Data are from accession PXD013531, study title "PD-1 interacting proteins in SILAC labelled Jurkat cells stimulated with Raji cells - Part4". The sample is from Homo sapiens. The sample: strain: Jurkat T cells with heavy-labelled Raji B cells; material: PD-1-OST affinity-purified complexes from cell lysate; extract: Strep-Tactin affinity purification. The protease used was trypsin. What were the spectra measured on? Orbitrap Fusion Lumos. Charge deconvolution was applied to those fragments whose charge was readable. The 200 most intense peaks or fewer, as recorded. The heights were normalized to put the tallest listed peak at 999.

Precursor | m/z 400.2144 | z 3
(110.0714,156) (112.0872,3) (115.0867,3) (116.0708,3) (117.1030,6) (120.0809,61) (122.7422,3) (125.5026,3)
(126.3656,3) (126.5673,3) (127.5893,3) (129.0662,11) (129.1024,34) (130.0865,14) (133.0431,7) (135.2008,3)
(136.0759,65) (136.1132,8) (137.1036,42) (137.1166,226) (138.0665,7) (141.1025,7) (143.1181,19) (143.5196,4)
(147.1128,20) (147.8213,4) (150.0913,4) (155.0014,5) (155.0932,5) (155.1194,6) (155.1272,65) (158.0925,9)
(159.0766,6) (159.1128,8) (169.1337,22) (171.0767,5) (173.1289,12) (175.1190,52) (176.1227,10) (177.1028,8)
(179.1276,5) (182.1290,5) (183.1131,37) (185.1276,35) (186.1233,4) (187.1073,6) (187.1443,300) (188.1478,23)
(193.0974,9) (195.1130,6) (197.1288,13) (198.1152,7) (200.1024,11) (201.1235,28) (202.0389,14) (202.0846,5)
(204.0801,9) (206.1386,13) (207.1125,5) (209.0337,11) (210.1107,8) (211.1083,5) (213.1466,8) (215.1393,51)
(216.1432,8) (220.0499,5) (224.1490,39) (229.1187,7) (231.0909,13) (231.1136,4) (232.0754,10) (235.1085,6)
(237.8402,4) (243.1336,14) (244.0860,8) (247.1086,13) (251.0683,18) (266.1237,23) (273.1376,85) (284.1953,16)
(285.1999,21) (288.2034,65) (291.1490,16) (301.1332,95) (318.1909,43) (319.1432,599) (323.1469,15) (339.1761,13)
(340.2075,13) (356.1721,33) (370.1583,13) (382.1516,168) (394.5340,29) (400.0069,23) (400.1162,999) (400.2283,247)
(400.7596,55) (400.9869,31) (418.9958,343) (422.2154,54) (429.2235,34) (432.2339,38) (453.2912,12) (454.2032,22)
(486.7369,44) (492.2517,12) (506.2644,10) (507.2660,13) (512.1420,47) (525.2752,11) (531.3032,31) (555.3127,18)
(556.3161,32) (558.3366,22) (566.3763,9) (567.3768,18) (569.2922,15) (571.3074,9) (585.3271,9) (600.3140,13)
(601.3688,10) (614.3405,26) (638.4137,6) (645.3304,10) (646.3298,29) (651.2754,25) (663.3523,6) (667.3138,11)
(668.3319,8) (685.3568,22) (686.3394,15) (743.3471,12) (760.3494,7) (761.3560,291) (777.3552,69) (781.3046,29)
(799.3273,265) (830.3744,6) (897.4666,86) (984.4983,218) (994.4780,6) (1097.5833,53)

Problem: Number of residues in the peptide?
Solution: Length: 10 residues.

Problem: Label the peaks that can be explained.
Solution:
- 155.1272: y(1) +K[+8.0142]
- 318.1909: y(2) +Y
- 432.2339: y(3) +N
- 531.3032: y(4) +V
- 646.3298: y(5) +D
- 761.3560: y(6) +D
- 897.4666: y(7) +K[+8.0142]
- 984.4983: y(8) +S
- 1097.5833: y(9) +L
- 215.1393: b(2) +TL
- 668.3319: b(6)
- 137.1166: y(1)-H2O
- 743.3471: y(6)-H2O
- 197.1288: b(2)-H2O
- 187.1443: a(2)
- 339.1761: int. SK[+8.0142]D
- 454.2032: int. SK[+8.0142]DD
- 136.0759: imm(Y)
- 188.1478: a(2) 13C
- 216.1432: b(2) 13C

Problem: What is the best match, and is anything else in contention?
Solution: TLSK[+8.0142]DDVNYK[+8.0142]
Confidence: 99%

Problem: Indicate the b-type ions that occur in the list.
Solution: b2 and b6.

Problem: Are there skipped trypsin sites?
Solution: Zero missed sites.

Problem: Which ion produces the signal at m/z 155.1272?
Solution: m/z 155.1272: y(1), the last residue (K), charge 1+.

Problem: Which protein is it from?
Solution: Phosphatidylserine synthase 1 (PTDSS1, P48651), residues 9 to 18.